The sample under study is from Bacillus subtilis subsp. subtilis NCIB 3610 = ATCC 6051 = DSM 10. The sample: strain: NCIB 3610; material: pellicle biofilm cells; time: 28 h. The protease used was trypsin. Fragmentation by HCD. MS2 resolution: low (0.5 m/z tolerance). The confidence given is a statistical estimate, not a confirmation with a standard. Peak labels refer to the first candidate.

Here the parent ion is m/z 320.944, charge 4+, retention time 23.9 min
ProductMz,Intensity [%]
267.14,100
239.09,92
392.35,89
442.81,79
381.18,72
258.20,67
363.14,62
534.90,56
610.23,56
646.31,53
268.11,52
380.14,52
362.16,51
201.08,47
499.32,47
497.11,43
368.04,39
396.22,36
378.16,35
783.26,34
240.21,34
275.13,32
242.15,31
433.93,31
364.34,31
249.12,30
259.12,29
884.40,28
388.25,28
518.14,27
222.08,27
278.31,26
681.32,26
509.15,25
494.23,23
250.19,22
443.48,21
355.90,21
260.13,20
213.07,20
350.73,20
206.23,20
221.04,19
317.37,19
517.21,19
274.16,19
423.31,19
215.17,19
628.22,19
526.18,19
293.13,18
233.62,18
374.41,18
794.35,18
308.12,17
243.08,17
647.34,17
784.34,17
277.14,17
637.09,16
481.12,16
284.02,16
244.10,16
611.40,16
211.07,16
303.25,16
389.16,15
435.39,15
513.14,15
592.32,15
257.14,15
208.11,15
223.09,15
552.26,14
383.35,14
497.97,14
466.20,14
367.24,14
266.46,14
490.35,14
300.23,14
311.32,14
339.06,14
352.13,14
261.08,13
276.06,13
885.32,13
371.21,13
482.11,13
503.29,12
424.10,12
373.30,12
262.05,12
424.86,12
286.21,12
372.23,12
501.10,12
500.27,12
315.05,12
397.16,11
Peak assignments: 213.07 = b2, 275.13 = y2, 284.02 = b3, 388.25 = y3, 392.35 = y6²⁺, 442.81 = y7²⁺, 499.32 = y8²⁺, 517.21 = y4, 534.90 = y9²⁺, 646.31 = y5, 647.34 = y5 isotope, 783.26 = y6, 784.34 = y6 isotope, 884.40 = y7, 885.32 = y7 isotope
Candidate peptides:
#1 IVALTHEELKK: near certain
Mods: none | Molecular formula: C58H101N15O17 | Matched intensity: 21% | Bonds covered: 8 of 10 | Source protein: Methionine aminopeptidase 1 (map, P19994) | Location: 19-29 | Taxon: Bacillus subtilis | Neutral mass: 1279.747 Da | Order not fixed by the main ion series: I1-V2